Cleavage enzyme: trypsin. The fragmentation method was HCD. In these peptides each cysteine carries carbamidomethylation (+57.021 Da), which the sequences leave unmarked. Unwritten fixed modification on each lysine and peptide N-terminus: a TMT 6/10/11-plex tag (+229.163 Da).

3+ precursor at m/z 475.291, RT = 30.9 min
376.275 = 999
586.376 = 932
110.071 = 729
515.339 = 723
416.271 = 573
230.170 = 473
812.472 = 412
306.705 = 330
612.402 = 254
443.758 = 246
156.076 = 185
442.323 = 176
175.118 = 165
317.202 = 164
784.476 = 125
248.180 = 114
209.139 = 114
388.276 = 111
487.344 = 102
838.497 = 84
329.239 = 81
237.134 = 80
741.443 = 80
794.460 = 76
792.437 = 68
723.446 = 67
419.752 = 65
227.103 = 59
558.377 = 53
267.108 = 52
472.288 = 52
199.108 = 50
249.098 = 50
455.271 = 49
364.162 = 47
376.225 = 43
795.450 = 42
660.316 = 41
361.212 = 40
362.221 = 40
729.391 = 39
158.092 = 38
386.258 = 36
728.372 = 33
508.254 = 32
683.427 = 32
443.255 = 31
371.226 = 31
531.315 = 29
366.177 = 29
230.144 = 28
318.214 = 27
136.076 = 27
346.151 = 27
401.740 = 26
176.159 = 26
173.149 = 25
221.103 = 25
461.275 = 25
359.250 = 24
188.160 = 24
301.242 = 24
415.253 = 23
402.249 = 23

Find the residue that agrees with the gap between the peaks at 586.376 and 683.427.
That is a gap of 97.051, so it matches proline (P) (residue mass 97.053).

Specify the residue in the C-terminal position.
Lysine, written K.

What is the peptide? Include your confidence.
SVVAPEHVK
Probability: 90%

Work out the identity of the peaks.
immonium H 110.071
int PE-CO 199.108
int HV-CO 209.139
int PE 227.103
intact tag 230.170
int HV 237.134
int EH-H2O 249.098
int EH 267.108
y3²⁺ 306.705
b1 317.202
int PEH-H2O 346.151
y1-NH3 359.250
y4-H2O²⁺ 362.221
int PEH 364.162
int EHV 366.177
y4²⁺ 371.226
y1 376.275
a2 388.276
b2 416.271
y5²⁺ 419.752
y6²⁺ 455.271
a3 487.344
b3 515.339
a4 558.377
b4 586.376
y3 612.402
b5 683.427
y4 741.443
a6 784.476
b6-H2O 794.460
b6 812.472
y5 838.497

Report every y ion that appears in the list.
y1, y3, y4, y5 and y6.

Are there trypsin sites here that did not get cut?
No site was missed.

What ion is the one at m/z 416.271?
What appears at m/z 416.271 is b2, namely the first 2 residues (SV), charge 1+.

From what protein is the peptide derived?
Transcription elongation factor SPT5 (SUPT5H, O00267, Homo sapiens), residues 214 to 222; number of other genes with the same peptide: 2.